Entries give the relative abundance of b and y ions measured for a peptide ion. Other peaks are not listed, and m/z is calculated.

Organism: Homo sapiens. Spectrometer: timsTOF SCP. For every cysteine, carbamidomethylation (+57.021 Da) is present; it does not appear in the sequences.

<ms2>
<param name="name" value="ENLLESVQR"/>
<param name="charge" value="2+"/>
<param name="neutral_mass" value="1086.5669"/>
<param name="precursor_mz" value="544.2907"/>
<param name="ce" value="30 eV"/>
<mz_array>303.178 357.177 402.246 489.278 599.304 618.321 686.336 731.405 785.404 844.489 913.463 958.532</mz_array>
<intensity_array>618 655 994 655 442 770 406 1000 442 624 339 406</intensity_array>
<ion>"y2" "b3" "y3" "y4" "b5" "y5" "b6" "y6" "b7" "y7" "b8" "y8"</ion>
</ms2>

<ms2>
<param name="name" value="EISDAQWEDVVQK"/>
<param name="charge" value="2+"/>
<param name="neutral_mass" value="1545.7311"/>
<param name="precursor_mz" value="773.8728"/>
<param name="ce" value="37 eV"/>
<mz_array>243.134 275.171 330.166 374.240 445.193 473.308 516.230 588.335 644.289 717.378 830.368 903.457 1031.516 1074.438 1102.553 1173.506 1217.580 1272.574 1304.612</mz_array>
<intensity_array>460 210 329 401 476 341 1000 810 393 651 401 512 175 87 194 254 389 234 226</intensity_array>
<ion>"b2" "y2" "b3" "y3" "b4" "y4" "b5" "y5" "b6" "y6" "b7" "y7" "y8" "b9" "y9" "b10" "y10" "b11" "y11"</ion>
</ms2>

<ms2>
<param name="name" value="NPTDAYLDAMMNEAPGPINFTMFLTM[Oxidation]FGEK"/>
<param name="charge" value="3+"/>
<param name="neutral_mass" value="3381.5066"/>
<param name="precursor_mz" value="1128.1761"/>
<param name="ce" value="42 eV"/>
<mz_array>333.177 428.178 480.245 499.215 627.281 662.278 728.328 775.362 841.412 846.412 890.389 923.449 958.968 961.426 988.481 1080.511 1092.467 1119.521 1220.569 1466.593 1691.817</mz_array>
<intensity_array>215 471 476 393 278 377 544 429 398 749 230 1000 529 309 319 665 366 429 58 58 335</intensity_array>
<ion>"y3" "b4" "y4" "b5" "y5" "b6" "y6" "b7" "y7" "y14^2+" "b8" "y16^2+" "y17^2+" "b9" "y8" "y19^2+" "b10" "y9" "y10" "b13" "y14"</ion>
</ms2>

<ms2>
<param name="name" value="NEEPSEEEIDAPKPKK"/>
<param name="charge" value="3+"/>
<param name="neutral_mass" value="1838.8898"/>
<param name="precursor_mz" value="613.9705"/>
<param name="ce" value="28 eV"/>
<mz_array>244.093 299.208 334.726 372.261 373.135 392.240 470.188 500.355 513.303 557.220 577.824 597.408 642.346 668.445 685.862 734.388 783.472 798.909 815.305 863.431 896.556 944.348 1283.684</mz_array>
<intensity_array>385 250 177 203 324 333 207 369 315 268 222 95 130 190 203 1000 257 616 134 179 22 138 127</intensity_array>
<ion>"b2" "y5^2+" "y6^2+" "y3" "b3" "y7^2+" "b4" "y4" "y9^2+" "b5" "y10^2+" "y5" "y11^2+" "y6" "y12^2+" "y13^2+" "y7" "y14^2+" "b7" "y15^2+" "y8" "b8" "y11"</ion>
</ms2>

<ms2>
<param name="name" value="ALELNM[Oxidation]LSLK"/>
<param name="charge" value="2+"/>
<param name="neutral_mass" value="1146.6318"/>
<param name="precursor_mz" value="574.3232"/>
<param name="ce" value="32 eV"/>
<mz_array>314.171 347.229 460.313 607.348 721.391 834.475 888.450 963.518</mz_array>
<intensity_array>627 1000 768 373 345 662 310 260</intensity_array>
<ion>"b3" "y3" "y4" "y5" "y6" "y7" "b8" "y8"</ion>
</ms2>

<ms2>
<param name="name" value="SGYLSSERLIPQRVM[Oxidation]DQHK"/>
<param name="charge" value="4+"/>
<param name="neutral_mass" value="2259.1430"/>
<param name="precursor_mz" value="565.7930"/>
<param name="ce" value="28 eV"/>
<mz_array>284.172 308.124 412.230 421.208 577.790 924.967 929.462 988.997 993.500</mz_array>
<intensity_array>544 978 706 691 1000 390 66 478 493</intensity_array>
<ion>"y2" "b3" "y3" "b4" "y9^2+" "b16^2+" "y7" "b17^2+" "b9"</ion>
</ms2>

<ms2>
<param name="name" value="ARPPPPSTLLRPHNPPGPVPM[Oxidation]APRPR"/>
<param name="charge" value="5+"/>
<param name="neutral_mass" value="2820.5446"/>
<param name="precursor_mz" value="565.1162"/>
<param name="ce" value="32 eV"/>
<mz_array>228.146 325.198 352.198 420.729 422.251 459.264 470.263 515.806 518.790 525.326 547.300 593.856 595.827 596.363 642.383 644.353 703.389 710.912 767.934 804.436 840.451 893.497</mz_array>
<intensity_array>729 741 524 536 452 699 476 518 843 524 789 506 1000 500 452 410 687 139 663 608 663 626</intensity_array>
<ion>"b2" "b3" "b7^2+" "y7^2+" "b4" "b9^2+" "y8^2+" "b10^2+" "y9^2+" "y4" "y10^2+" "b11^2+" "y11^2+" "y5" "b12^2+" "y12^2+" "b7" "b13^2+" "b14^2+" "b8" "y7" "b17^2+"</ion>
</ms2>

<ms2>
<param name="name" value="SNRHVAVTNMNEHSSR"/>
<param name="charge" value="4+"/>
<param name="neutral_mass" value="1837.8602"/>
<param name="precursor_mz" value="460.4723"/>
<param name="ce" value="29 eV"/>
<mz_array>262.151 333.178 349.183 358.183 382.712 486.242 487.709 495.242 615.284 665.348 819.400 860.368</mz_array>
<intensity_array>676 1000 667 917 194 537 259 833 444 296 426 954</intensity_array>
<ion>"y2" "b6^2+" "y3" "b3" "b7^2+" "y4" "y8^2+" "b4" "y5" "b6" "y14^2+" "y7"</ion>
</ms2>